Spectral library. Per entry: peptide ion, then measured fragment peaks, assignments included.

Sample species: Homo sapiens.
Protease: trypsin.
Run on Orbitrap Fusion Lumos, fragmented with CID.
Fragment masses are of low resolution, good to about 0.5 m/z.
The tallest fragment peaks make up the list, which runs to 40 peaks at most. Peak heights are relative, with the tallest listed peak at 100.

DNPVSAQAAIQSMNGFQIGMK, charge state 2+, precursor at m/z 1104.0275
448.3	21 = y4;
576.4	24 = y5;
780.5	40 = y7;
783.5	28 = b8;
854.5	46 = b9;
855.5	21 = b9 iso1;
894.5	42 = y8;
895.5	47;
949.5	19 = b10-H2O;
950.5	24 = b10-NH3;
967.6	100 = b10;
968.6	44 = b10 iso1;
989.9	71 = y19++;
990.7	28;
992.8	22;
1025.6	33 = y9;
1026.6	27 = y9 iso1;
1086.8	33;
1095.4	22;
1112.6	66 = y10;
1113.6	62;
1114.6	23;
1182.7	25 = b12;
1223.6	31 = y11-NH3;
1224.6	28 = y11-NH3 iso1;
1240.6	80 = y11;
1241.7	74 = y11 iso1;
1242.6	33;
1353.7	42 = y12;
1354.8	41 = y12 iso1;
1355.7	20;
1424.8	36 = y13;
1425.7	38 = y13 iso1;
1427.7	22 = b14;
1495.8	25 = y14;
1496.8	26 = y14 iso1;
1632.8	20;
1873.0	31 = b18;
1873.9	41 = b18 iso1;
1874.9	31
Match confidence: 99%